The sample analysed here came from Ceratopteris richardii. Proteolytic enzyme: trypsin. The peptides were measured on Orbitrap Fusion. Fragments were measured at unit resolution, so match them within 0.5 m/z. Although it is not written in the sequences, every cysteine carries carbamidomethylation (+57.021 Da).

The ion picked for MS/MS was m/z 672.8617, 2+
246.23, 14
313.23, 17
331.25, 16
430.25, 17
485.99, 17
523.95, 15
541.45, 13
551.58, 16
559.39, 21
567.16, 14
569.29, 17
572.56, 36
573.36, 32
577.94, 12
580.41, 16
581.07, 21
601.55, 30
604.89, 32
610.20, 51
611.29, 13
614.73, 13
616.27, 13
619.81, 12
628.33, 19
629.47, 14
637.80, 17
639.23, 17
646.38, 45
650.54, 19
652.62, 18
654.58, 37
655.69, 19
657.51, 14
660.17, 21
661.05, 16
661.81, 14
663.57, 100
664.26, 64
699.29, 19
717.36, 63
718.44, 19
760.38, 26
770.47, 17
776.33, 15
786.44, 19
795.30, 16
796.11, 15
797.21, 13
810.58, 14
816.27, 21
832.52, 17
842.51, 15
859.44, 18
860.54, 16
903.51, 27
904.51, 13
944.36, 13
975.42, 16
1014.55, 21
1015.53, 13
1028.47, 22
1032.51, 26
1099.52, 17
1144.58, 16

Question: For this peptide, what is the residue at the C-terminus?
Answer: Residue: arginine (R).

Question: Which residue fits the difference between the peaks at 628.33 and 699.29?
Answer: It works out to 70.96, which fits alanine (A) (residue mass 71.04).

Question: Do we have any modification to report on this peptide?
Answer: Negative.

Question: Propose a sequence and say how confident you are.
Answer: ALQESVASELAAR, probability 99%

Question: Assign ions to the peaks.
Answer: [(246.23, "y2"), (313.23, "b3"), (430.25, "y4"), (559.39, "y5"), (628.33, "b6"), (646.38, "y6"), (663.57, "precursor-H2O(2+)"), (699.29, "b7"), (717.36, "y7"), (718.44, "y7 13C"), (786.44, "b8"), (903.51, "y9"), (904.51, "y9 13C"), (1014.55, "y10-H2O"), (1028.47, "b10"), (1032.51, "y10"), (1099.52, "b11")]

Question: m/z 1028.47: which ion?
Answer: That peak, m/z 1028.47, is b10: the first 10 residues (ALQESVASEL), charge 1+.